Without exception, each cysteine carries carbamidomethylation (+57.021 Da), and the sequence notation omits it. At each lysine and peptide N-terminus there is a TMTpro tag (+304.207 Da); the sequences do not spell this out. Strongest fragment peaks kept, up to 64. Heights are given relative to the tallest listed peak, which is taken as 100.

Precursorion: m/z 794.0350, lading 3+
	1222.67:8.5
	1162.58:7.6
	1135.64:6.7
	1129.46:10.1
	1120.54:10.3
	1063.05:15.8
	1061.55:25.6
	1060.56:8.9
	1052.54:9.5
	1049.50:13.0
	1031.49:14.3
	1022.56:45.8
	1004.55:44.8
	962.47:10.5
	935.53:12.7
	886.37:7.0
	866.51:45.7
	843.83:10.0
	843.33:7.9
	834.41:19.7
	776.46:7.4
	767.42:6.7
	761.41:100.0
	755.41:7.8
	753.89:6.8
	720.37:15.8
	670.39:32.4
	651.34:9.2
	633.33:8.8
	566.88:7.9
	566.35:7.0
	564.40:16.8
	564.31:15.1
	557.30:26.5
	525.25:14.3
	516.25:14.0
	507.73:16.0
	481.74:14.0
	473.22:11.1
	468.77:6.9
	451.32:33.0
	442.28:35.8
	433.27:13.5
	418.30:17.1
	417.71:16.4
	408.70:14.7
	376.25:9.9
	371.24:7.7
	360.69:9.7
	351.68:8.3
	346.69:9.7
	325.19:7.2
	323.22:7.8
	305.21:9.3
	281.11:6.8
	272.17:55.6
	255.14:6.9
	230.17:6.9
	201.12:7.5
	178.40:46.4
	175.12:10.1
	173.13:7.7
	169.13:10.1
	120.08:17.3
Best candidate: AGMSS(+79.97)NQSISS(+79.97)PVLDAVPR
Confidence: very likely, 95%
Modified residues: phosphorylation on S5 and phosphorylation on S11
Monoisotopic mass: 2379.0867 Da
Error: -1.5 ppm
Bonds covered: 12 of 18
Species: Homo sapiens
Observed mass: 2379.083 Da
Residues the ladder does not order: S5-I9, S10-S11, P12-V13
Marked peaks:
	1222.67:8.5 <y12-H3PO4>
	1162.58:7.6 <b9-H3PO4>
	1135.64:6.7 <y11-H3PO4>
	1129.46:10.1 <b8-H2O>
	1120.54:10.3 <y10>
	1063.05:15.8 <?>
	1061.55:25.6 <?>
	1060.56:8.9 <?>
	1052.54:9.5 <?>
	1049.50:13.0 <b8-H3PO4>
	1031.49:14.3 <?>
	1022.56:45.8 <y10-H3PO4>
	1004.55:44.8 <?>
	962.47:10.5 <b7-H3PO4>
	935.53:12.7 <y9-H3PO4>
	886.37:7.0 <?>
	866.51:45.7 <y8>
	843.83:10.0 <?>
	843.33:7.9 <?>
	834.41:19.7 <b6-H3PO4>
	776.46:7.4 <?>
	767.42:6.7 <?>
	761.41:100.0 <?>
	755.41:7.8 <?>
	753.89:6.8 <?>
	720.37:15.8 <b5-H3PO4>
	670.39:32.4 <y6>
	651.34:9.2 <b4>
	633.33:8.8 <b4-H2O>
	566.88:7.9 <?>
	566.35:7.0 <?>
	564.40:16.8 <?>
	564.31:15.1 <b3>
	557.30:26.5 <y5>
	525.25:14.3 <?>
	516.25:14.0 <?>
	507.73:16.0 <?>
	481.74:14.0 <?>
	473.22:11.1 <?>
	468.77:6.9 <?>
	451.32:33.0 <?>
	442.28:35.8 <y4>
	433.27:13.5 <b2>
	418.30:17.1 <?>
	417.71:16.4 <?>
	408.70:14.7 <?>
	376.25:9.9 <b1>
	371.24:7.7 <y3>
	360.69:9.7 <?>
	351.68:8.3 <?>
	346.69:9.7 <?>
	325.19:7.2 <?>
	323.22:7.8 <?>
	305.21:9.3 <whole tag>
	281.11:6.8 <?>
	272.17:55.6 <y2>
	255.14:6.9 <y2-NH3>
	230.17:6.9 <?>
	201.12:7.5 <internal SI>
	178.40:46.4 <?>
	175.12:10.1 <y1>
	173.13:7.7 <internal SI-CO>
	169.13:10.1 <?>
	120.08:17.3 <?>

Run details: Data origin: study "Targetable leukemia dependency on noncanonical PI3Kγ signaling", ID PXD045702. Species: Homo sapiens. Sample conditions: extract: phosphopeptide enrichment (Fe-NTA). Digestion enzyme: trypsin. Instrument: Orbitrap Fusion Lumos; fragmentation: HCD.